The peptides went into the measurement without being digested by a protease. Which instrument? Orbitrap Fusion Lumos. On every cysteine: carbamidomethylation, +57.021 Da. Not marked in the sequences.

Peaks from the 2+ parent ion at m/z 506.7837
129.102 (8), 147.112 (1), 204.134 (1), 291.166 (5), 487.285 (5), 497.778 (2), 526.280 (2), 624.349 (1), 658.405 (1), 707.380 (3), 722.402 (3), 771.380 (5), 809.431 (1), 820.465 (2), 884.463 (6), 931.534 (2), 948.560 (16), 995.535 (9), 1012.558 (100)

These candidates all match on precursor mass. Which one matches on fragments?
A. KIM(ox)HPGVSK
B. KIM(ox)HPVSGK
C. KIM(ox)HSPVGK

B
Matched b and y ion counts: 6 for A, 10 for B and 8 for C.

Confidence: 99%
Assignments: y1-H2O at 129.102; y1 at 147.112; y2 at 204.134; y3 at 291.166; y5 at 487.285; precursor-H2O^2+ at 497.778; b4 at 526.280; y6 at 624.349; b6-CH4SO at 658.405; y7-CH4SO at 707.380; b6 at 722.402; y7 at 771.380; b7 at 809.431; y8-CH4SO at 820.465; y8 at 884.463; precursor at 1012.558